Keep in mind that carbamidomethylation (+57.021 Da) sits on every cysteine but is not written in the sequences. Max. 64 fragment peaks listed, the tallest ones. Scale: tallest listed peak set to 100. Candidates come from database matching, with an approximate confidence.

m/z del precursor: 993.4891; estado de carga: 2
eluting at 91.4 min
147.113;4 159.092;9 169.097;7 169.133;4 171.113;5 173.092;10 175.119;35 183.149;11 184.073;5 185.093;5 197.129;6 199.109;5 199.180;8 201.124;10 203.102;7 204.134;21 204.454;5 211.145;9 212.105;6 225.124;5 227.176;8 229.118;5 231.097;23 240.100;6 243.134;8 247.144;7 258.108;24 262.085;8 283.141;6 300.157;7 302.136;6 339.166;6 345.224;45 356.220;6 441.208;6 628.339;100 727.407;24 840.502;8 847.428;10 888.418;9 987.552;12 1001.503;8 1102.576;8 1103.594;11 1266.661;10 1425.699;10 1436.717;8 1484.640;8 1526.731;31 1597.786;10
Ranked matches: {"TSSLATCYDFLVPADGLR": 0.99}
Elemental formula: C87H136N22O29S
Precursor mass error: +3.6 ppm
Intensity explained: 60%
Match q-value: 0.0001
Species: Phaeocystis antarctica
Precursor neutral mass: 1984.964 Da
Order not shown by the fragments: T1-L4, A5-T6, C7-Y8, P13-A14, G16-L17
Fragment annotation: y6 628.339, y3 345.224, y1 175.119, b14 1526.731, b3-H2O 258.108, y7 727.407, y9 987.552, y14 1597.786, y12 1425.699, y15-NH3++ 847.428, internal SL 201.124, internal AT 173.092, y8 840.502, y10 1102.576, internal TC 262.085, internal PA 169.097, internal VP 197.129, internal GL 171.113, internal VP-CO 169.133

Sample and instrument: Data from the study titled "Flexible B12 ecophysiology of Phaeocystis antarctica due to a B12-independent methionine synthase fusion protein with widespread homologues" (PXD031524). The sample is from Phaeocystis antarctica. Cleaved with trypsin. Note that the instrument was Q Exactive.